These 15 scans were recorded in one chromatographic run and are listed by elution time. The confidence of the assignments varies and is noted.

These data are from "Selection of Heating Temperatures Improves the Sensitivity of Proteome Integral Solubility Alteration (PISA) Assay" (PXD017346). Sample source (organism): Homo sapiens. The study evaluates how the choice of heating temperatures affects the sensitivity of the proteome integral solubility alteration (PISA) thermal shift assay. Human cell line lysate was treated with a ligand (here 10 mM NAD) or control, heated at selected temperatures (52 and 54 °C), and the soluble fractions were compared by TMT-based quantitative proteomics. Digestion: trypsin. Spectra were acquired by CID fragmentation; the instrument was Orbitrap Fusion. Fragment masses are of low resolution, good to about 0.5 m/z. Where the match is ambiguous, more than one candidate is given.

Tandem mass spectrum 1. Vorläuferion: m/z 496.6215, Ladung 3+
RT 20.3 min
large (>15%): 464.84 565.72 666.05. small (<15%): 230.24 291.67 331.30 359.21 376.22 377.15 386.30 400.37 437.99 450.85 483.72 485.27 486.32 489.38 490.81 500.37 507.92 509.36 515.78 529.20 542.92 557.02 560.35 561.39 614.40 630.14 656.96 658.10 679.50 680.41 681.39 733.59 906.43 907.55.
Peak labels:
y1	376.22
y3	560.35
y7++	515.78
y8++	565.72
b4	614.40
b6++	464.84
b7++	500.37
p-H2O+++	490.81
y1 M+1	377.15
y3 M+1	561.39
Possible peptides: {"[TMT6plex]-EVGVYEALK[TMT6plex] and a sodium ion in place of a proton (+21.982 Da), position not fixed by the fragments": "probable, 90%"}

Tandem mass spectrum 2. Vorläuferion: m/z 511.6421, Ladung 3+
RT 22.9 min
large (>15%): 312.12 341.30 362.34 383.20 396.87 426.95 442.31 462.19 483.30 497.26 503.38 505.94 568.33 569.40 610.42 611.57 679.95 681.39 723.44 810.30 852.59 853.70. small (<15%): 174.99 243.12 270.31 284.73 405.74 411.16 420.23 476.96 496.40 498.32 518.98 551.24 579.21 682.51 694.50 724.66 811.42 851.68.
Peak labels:
y1	174.99
y2	312.12
y3	383.20
y4	497.26
y5	568.33
y5++	284.73
y6	681.39
y6++	341.30
y7	810.30
y7++	405.74
y8++	462.19
b2	442.31
b3++	270.31
b4	610.42
b5	723.44
b5++	362.34
b6	852.59
b6++	426.95
b7++	483.30
b8++	518.98
b11++	679.95
y5-NH3	551.24
y7-H2O++	396.87
p-H2O+++	505.94
y4 M+1	498.32
y5 M+1	569.40
y6 M+1	682.51
y7 M+1	811.42
b6 M+1	853.70
Possible peptides: {"[TMT6plex]-IVPALEIANAHR": "secure, 99%"}

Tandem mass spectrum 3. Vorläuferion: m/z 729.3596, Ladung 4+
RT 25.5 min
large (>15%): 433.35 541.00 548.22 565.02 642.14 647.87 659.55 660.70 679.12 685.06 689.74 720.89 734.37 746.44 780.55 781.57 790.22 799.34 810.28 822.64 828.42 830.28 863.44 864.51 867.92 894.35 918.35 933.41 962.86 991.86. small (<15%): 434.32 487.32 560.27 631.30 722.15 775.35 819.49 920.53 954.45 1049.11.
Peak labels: none made
Possible peptides: no reliable match

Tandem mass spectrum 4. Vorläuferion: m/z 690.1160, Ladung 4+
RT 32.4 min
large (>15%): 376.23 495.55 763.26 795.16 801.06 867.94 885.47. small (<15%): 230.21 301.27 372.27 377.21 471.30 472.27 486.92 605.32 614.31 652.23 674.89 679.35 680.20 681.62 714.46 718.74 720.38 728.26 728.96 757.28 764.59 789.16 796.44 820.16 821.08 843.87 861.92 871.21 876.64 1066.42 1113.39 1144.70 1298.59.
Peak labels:
y1	376.23
y3	605.32
y4	720.38
y6++	495.55
y19+++	763.26
b1	301.27
b2	372.27
b3	471.30
y21+++ or b15++	820.16
y1 M+1	377.21
b3 M+1	472.27
Possible peptides: {"[TMT6plex]-AAVPSGASTGIYEALELRDNDK[TMT6plex] plus a sodium ion in place of a proton (+21.982 Da), site not determined": "uncertain, 40%"}

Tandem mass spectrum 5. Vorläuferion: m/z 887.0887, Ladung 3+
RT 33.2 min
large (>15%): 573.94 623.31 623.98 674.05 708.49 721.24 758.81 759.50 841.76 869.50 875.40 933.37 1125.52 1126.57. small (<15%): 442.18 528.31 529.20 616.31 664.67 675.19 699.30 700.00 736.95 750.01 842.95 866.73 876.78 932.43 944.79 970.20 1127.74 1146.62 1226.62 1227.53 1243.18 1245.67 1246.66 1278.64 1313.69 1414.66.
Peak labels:
y10	1226.62
y11	1313.69
y12	1414.66
b4	616.31
b8	1146.62
b8++	573.94
b9	1245.67
b9++	623.31
b10++	674.05
b12++	758.81
b20++	1243.18
y9-H2O	1125.52
b12-H2O++	750.01
y12-NH3++ or y12-H2O++	699.30
y9-H2O M+1	1126.57
y10 M+1	1227.53
b9 M+1	1246.66
Possible peptides: {"[TMT6plex]-LVSSPC[Carbamidomethyl]C[Carbamidomethyl]IVTST[Dehydrated]YGWTANM[Oxidation]ER": "outside chance, 15%", "[TMT6plex]-LVSSPC[Carbamidomethyl]C[Carbamidomethyl]IVTS[Dehydrated]TYGWTANM[Oxidation]ER": "outside chance, 10%", "[TMT6plex]-LVSSPC[Carbamidomethyl]C[Carbamidomethyl]IVTSTYGWT[Dehydrated]ANM[Oxidation]ER": "outside chance, 5%"}
The peaks do not settle the modification site.

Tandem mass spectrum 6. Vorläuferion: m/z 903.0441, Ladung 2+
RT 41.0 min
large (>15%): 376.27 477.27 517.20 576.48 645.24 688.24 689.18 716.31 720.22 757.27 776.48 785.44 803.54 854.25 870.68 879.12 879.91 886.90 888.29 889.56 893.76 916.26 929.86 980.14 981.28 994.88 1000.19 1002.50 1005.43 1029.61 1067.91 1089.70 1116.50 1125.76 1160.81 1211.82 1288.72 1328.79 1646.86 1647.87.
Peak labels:
y1	376.27
y2	477.27
y3	576.48
y5	776.48
y6	889.56
y7	1002.50
y8	1089.70
y9	1160.81
y10	1288.72
b3	517.20
b4	645.24
b5	716.31
b6	803.54
b8	1029.61
b9	1116.50
b11	1328.79
b6-H2O	785.44
p-H2O++	893.76
Possible peptides: {"[TMT6plex]-SAEQASILSLVTK[TMT6plex]": "secure, 99%"}

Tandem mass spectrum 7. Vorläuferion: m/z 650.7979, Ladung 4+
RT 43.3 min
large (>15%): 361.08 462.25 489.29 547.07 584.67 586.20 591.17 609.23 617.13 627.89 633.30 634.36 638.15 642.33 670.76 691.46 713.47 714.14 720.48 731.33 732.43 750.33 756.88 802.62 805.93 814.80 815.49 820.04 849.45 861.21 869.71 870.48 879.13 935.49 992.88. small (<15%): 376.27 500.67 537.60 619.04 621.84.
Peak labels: none made
Possible peptides: unassigned

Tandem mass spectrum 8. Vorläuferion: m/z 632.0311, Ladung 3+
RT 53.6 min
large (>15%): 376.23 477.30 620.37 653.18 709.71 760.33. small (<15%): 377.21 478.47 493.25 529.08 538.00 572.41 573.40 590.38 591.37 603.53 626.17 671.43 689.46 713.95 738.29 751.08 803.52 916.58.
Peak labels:
y1	376.23
y2	477.30
y3	590.38
y4	689.46
b9++	603.53
b10++	653.18
b11++	709.71
b12++	760.33
y3-H2O	572.41
b8-H2O++	529.08
p-H2O+++	626.17
y2 M+1	478.47
y3-H2O M+1	573.40
y3 M+1	591.37
Possible peptides: {"[TMT6plex]-FAPEEISAMVLTK[TMT6plex]": "secure, 99%"}

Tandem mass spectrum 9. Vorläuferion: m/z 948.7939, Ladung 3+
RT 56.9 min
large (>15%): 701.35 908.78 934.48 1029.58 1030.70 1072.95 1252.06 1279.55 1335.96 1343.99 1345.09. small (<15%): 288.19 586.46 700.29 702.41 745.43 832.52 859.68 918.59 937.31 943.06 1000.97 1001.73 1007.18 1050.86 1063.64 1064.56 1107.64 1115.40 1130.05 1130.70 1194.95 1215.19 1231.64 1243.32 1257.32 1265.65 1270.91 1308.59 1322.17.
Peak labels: none made
Possible peptides: no reliable match

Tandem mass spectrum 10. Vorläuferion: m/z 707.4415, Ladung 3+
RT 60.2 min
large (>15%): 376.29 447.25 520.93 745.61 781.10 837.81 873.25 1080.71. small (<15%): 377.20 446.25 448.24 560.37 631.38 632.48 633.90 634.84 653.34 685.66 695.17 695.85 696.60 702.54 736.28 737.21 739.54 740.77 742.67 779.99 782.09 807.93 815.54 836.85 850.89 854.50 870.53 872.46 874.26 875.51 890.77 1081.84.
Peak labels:
y1	376.29
y2	447.25
y3	560.37
y4	631.38
y5	702.54
y6	815.54
y8++	520.93
y10++	633.90
b5	739.54
b6	854.50
b8	1080.71
b10++	653.34
b12++	745.61
b13++	781.10
b14++	837.81
b15++	873.25
y1 M+1	377.20
y2 M+1	448.24
y4 M+1	632.48
b8 M+1	1081.84
Possible peptides: {"[TMT6plex]-AVLLIDPEPQIAALAK[TMT6plex]": "secure, 99%"}

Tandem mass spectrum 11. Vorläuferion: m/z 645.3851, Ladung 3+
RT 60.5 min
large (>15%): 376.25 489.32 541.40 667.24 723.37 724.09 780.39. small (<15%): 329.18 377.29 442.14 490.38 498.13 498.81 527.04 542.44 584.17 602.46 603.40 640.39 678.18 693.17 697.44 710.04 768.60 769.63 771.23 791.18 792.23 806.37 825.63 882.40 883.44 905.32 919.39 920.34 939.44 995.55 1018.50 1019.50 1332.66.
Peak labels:
y1	376.25
y2	489.32
y5	882.40
y6	939.44
b1	329.18
b3	541.40
b4	640.39
b6	768.60
b7	825.63
b9	995.55
b12	1332.66
b12++	667.24
b13++	723.37
b14++	780.39
y3 or b11++	602.46
y1 M+1	377.29
y2 M+1	490.38
b3 M+1	542.44
b6 M+1	769.63
Possible peptides: {"[TMT6plex]-VLVVGAGGIGC[Trioxidation]ELLK[TMT6plex]": "probable, 85%"}

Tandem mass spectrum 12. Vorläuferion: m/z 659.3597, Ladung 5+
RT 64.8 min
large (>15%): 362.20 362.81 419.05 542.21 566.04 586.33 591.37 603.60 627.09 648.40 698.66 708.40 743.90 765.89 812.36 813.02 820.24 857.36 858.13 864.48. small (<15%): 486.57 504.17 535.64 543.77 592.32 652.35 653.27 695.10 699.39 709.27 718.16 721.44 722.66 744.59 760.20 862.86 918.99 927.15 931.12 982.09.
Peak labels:
y2	504.17
y3	591.37
y8++	566.04
y11++	708.40
y12++	743.90
y13+++	542.21
y19+++	765.89
y20+++	820.24
b4	586.33
b5++	362.20
b6++	419.05
b8++	543.77
b15+++	627.09
y15++ or y23+++	927.15
y3 M+1	592.32
Possible peptides: {"[TMT6plex]-ALTAHLYSLLQTQHALGDAFADLSQK[TMT6plex] plus a sodium ion in place of a proton (+21.982 Da), site not determined": "probable, 90%"}

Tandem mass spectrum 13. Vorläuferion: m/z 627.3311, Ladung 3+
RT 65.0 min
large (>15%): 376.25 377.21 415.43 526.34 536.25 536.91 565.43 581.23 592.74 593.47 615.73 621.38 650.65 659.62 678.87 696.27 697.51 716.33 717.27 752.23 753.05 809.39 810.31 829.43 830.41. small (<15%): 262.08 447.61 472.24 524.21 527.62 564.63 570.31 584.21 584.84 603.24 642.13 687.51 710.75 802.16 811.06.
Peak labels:
y2	262.08
y3	377.21
y4	524.21
y5	581.23
y6	696.27
y7	809.39
y9++	526.34
b3	603.24
b4	716.33
b5	829.43
b7++	536.25
b8++	592.74
b9++	650.65
b10++	678.87
p-H2O+++	621.38
y7 M+1	810.31
b5 M+1	830.41
Possible peptides: {"[TMT6plex]-MLELLNQLDGFDSR": "secure, 99%"}

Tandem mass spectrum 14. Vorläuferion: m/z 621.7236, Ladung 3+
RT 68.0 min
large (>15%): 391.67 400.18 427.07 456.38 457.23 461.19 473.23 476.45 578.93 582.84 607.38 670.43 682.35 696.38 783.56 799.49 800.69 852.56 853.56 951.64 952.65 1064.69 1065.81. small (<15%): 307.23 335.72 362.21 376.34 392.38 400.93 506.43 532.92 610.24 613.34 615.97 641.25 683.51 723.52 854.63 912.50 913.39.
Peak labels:
y1	376.34
y2	473.23
y4	613.34
y4++	307.23
y5	799.49
y5++	400.18
y6	912.50
y7++	506.43
b2	456.38
b5	723.52
b6	852.56
b6++	427.07
b7	951.64
b7++	476.45
b8	1064.69
b8++	532.92
p-H2O+++	615.97
b6 M+1	853.56
b7 M+1	952.65
b8 M+1	1065.81
Possible peptides: {"[TMT6plex]-LLPGIEVLWT[Dehydrated]GPK[TMT6plex]": "probable, 85%"}

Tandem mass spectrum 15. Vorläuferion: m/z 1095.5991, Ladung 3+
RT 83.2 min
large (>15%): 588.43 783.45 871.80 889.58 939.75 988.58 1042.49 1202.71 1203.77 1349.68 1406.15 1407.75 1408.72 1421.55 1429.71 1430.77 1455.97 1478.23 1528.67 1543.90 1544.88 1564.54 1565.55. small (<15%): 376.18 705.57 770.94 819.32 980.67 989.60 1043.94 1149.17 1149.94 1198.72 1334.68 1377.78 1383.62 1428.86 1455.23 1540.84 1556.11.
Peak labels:
y1	376.18
y3	588.43
y10	1429.71
y13++	871.80
y16++	1042.49
y18++	1149.17
y19++	1198.72
y22++	1334.68
y23++	1377.78
y24++	1421.55
y25++	1478.23
b7	889.58
b8	988.58
b10	1202.71
b12	1428.86
b13	1543.90
b23++	1349.68
b24++	1406.15
b25++	1455.23
y11-NH3	1540.84
b8 M+1	989.60
b10 M+1	1203.77
y10 M+1	1430.77
b13 M+1	1544.88
Possible peptides: {"[TMT6plex]-TISSSLAVVDLIDAIQPGC[Carbamidomethyl]INYDLVK[TMT6plex] and a sodium ion in place of a proton (+21.982 Da), position not fixed by the fragments": "probable, 90%"}